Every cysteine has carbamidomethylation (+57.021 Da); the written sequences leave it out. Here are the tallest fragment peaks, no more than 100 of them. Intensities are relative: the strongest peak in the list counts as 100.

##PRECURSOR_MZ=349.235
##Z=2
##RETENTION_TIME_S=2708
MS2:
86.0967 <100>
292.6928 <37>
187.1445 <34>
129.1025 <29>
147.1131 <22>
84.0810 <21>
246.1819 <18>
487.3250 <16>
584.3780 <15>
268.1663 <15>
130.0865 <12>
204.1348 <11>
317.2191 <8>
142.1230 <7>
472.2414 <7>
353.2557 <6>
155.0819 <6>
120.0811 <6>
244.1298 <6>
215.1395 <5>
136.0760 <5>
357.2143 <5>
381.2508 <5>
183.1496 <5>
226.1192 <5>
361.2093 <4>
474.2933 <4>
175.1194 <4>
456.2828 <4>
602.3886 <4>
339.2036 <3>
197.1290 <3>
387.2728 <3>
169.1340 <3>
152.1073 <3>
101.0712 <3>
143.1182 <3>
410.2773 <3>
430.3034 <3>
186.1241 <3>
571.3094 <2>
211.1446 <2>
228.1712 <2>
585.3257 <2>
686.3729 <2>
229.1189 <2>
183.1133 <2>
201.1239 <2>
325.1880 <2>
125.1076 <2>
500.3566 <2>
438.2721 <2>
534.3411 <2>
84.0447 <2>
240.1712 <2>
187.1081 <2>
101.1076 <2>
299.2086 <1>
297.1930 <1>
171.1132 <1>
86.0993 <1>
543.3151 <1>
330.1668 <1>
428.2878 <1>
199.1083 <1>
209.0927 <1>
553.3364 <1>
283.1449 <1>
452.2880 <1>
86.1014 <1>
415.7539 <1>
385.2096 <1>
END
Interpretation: LPGLIGK
Confidence: 0.98
Modifications: none
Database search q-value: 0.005
From protein: Acid ceramidase (Asah1, A0A9J7EZ11)
Taxon: Cricetulus griseus
Residues whose order the peaks leave open: none
Assignments: 84.0810: immonium K-NH3; 86.0967: immonium L/I; 101.1076: immonium K; 129.1025: y1-H2O; 130.0865: y1-NH3; 143.1182: GL-CO internal; 147.1131: y1; 155.0819: PG internal; 171.1132: GL internal; 183.1496: a2; 186.1241: y2-H2O; 187.1081: y2-NH3; 204.1348: y2; 211.1446: b2; 240.1712: a3; 268.1663: b3; 292.6928: y6++; 299.2086: y3-H2O; 317.2191: y3; 353.2557: a4; 381.2508: b4; 430.3034: y4; 438.2721: PGLIG internal; 487.3250: y5; 584.3780: y6

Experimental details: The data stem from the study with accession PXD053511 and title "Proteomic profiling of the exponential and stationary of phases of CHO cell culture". Organism(s): Cricetulus griseus. Experimental condition: strain: CHO-K1GS (non-antibody producing); material: cell pellet; medium: CD FortiCHO with 4 mM L-glutamine; treatment: cycloheximide before harvest; dose: 100 µg/ml for 5 min; time: 96 h (exponential phase). Protein digestion was performed with trypsin. Mass spectrometer Orbitrap Eclipse, fragmentation HCD.